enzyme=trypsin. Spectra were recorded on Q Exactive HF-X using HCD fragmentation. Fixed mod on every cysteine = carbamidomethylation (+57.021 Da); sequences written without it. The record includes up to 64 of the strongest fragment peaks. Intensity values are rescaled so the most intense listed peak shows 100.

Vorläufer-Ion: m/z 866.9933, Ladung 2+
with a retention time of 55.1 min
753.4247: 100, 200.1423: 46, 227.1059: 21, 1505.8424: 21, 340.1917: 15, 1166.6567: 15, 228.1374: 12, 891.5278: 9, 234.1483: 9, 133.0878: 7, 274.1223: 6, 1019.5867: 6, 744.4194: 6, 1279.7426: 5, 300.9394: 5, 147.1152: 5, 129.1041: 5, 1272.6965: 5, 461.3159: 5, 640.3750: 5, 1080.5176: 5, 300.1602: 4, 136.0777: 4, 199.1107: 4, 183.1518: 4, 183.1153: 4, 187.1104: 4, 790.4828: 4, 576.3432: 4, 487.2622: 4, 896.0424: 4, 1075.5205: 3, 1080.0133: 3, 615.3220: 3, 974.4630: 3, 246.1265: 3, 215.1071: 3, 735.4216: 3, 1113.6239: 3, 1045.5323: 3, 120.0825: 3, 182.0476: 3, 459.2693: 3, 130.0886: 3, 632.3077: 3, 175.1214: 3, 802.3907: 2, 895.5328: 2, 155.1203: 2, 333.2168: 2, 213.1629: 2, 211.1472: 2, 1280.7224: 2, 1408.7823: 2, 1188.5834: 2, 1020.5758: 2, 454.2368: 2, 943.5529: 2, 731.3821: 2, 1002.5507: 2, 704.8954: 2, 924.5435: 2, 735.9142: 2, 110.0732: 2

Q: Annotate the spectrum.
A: 147.1152 = y1; 234.1483 = y2; 333.2168 = y3; 461.3159 = y4; 576.3432 = y5; 790.4828 = y7; 891.5278 = y8; 1019.5867 = y9; 1166.6567 = y10; 1279.7426 = y11; 640.3750 = y11^2; 1408.7823 = y12; 704.8954 = y12^2; 1505.8424 = y13; 753.4247 = y13^2; 228.1374 = b2; 454.2368 = b4; 129.1041 = y1-H2O; 130.0886 = y1-NH3; 744.4194 = y13-H2O^2; 200.1423 = a2; 183.1518 = int. IP-CO; 187.1104 = int. VS; 199.1107 = int. PE-CO; 211.1472 = int. IP; 227.1059 = int. PE; 340.1917 = int. IPE; 487.2622 = int. PEIF; 615.3220 = int. PEIFQ; 120.0825 = imm. F

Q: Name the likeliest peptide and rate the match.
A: NIPEIFQTTIDKVSK (99%)

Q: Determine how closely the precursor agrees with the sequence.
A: We calculate m/z 866.9776, so the error is +18.1 ppm.

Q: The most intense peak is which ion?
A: Ion y13^2 is the peak at m/z 753.4247: the last 13 residues (PEIFQTTIDKVSK), charge 2+.

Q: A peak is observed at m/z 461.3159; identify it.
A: Assignment for m/z 461.3159: y4, i.e. the last 4 residues (KVSK), charge 1+.